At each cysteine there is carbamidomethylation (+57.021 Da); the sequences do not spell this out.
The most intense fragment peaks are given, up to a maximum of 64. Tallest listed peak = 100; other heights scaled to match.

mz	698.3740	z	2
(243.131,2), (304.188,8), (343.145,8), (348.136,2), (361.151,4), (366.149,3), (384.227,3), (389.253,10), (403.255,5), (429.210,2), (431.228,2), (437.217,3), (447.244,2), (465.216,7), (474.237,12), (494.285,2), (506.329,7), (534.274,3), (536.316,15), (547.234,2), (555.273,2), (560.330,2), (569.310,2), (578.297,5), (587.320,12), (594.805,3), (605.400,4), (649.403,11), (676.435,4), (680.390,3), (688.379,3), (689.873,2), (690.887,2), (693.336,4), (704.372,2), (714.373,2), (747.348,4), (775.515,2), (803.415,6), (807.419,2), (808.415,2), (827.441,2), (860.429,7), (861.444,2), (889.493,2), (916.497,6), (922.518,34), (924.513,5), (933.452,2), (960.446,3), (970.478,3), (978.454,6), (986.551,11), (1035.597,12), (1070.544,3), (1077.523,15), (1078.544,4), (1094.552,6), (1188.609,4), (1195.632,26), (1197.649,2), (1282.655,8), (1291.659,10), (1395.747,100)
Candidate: ISCLLCIFK[+86.0368]R
Conf.: 90%
Modifications: hydroxyisobutyrylation on K9
Precursor error: -5.7 ppm
Cleavages seen: 8 of 9
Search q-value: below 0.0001
Source protein: Inositol 1,4,5-trisphosphate-gated calcium channel ITPR1 (Itpr1, P11881)
Species: Mus musculus
Observed mass: 1394.733 Da
Stretches of unproven order: K9-R10
Fragment assignments: {"1395.75": "prec", "922.52": "y6", "1195.63": "y8", "536.32": "y3", "1035.60": "y7", "474.24": "b4", "587.32": "b5", "649.40": "y4", "389.25": "y2", "343.15": "b3-H2O", "1282.66": "y9", "860.43": "b7", "361.15": "b3", "747.35": "b6", "534.27": "int LCIF", "569.31": "b5-H2O", "689.87": "prec-NH3++", "547.23": "int CLLC"}

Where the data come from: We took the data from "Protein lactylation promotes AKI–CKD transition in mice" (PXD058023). Origin (species): Mus musculus. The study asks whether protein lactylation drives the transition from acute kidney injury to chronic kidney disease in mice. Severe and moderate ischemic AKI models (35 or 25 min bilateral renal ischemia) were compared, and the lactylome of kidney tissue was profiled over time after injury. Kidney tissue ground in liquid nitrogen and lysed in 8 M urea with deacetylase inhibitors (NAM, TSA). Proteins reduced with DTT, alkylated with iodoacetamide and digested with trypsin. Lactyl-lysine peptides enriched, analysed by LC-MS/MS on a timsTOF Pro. Sample conditions: material: kidney. Cleavage enzyme: trypsin. Recorded on timsTOF Pro. Fragment m/z values are singly charged equivalents where a charge could be assigned, and as recorded otherwise.